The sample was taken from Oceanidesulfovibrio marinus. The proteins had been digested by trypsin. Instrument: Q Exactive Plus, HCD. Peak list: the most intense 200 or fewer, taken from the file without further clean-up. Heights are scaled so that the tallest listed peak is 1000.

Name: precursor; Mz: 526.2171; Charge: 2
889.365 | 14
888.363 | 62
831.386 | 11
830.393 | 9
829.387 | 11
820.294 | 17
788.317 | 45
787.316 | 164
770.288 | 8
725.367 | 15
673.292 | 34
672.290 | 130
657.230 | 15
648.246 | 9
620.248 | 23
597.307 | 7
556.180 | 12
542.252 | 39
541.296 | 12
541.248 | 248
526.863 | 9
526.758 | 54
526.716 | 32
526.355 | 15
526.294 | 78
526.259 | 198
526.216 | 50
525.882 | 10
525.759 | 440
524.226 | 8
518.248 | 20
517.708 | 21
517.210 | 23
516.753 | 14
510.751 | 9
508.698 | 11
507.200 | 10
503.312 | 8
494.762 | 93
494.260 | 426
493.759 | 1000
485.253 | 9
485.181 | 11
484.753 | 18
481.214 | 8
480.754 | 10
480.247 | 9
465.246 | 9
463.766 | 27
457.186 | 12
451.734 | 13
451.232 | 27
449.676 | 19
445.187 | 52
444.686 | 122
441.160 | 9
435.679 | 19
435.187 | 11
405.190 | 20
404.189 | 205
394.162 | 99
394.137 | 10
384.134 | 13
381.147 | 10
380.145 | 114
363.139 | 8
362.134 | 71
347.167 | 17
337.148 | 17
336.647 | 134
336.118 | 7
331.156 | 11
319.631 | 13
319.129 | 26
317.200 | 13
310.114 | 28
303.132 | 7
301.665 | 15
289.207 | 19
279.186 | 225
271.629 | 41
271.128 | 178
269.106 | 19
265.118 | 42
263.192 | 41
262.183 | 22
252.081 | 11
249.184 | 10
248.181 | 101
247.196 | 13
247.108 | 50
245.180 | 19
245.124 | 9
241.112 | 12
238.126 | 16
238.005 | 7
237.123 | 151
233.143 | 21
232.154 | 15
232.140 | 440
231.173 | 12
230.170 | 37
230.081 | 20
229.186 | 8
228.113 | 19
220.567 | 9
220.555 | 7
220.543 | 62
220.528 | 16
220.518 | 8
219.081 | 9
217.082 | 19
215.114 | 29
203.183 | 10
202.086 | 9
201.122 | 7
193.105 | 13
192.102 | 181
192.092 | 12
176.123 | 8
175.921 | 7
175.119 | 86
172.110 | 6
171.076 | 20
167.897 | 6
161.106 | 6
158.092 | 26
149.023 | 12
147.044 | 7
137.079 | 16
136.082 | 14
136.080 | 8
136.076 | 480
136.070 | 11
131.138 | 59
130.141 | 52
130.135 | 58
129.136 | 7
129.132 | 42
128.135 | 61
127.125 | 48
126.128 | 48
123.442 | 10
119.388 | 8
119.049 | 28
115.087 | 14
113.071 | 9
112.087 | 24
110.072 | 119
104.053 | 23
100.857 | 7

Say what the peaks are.
m/z 175.119: y1 +R
m/z 232.140: y2 +G
m/z 347.167: y3 +D
m/z 404.189: y4 +G
m/z 541.248: y5 +H
m/z 271.128: y5(2+)
m/z 672.290: y6 +M
m/z 336.647: y6(2+)
m/z 787.316: y7 +D
m/z 394.162: y7(2+)
m/z 888.363: y8 +T
m/z 444.686: y8(2+)
m/z 265.118: b2 +YT
m/z 380.145: b3 +D
m/z 648.246: b5 +MH
m/z 820.294: b7 +GD
m/z 158.092: y1-NH3
m/z 215.114: y2-NH3
m/z 524.226: y5-NH3
m/z 770.288: y7-NH3
m/z 435.679: y8-H2O(2+)
m/z 247.108: b2-H2O
m/z 362.134: b3-H2O
m/z 237.123: a2
m/z 620.248: a5
m/z 517.210: precursor-H2O(2+)
m/z 526.216: precursor(2+)
m/z 217.082: int. TD
m/z 241.112: int. MH-CO
m/z 269.106: int. MH
m/z 310.114: int. HGD
m/z 384.134: int. DMH
m/z 485.181: int. TDMH
m/z 104.053: Imm-M
m/z 110.072: Imm-H
m/z 112.087: Imm-R-NH3
m/z 136.076: Imm-Y
m/z 126.128: tag reporter
m/z 127.125: tag reporter
m/z 128.135: tag reporter
m/z 129.132: tag reporter
m/z 129.136: tag reporter
m/z 130.135: tag reporter
m/z 130.141: tag reporter
m/z 131.138: tag reporter
m/z 137.079: Imm-Y+i
m/z 176.123: y1+i
m/z 233.143: y2+i
m/z 238.126: a2+i
m/z 271.629: y5(2+)+i
m/z 337.148: y6(2+)+i
m/z 363.139: b3-H2O+i
m/z 381.147: b3+i
m/z 405.190: y4+i
m/z 445.187: y8(2+)+i
m/z 517.708: precursor-H2O(2+)+i
m/z 542.252: y5+i
m/z 673.292: y6+i
m/z 788.317: y7+i
m/z 889.365: y8+i

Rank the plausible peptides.
YTDMHGDGR (confidence 0.99)

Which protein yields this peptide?
Periplasmic [NiFe] hydrogenase large subunit (DQK91_07035, A0A6P1ZIP9), residues 348 to 356.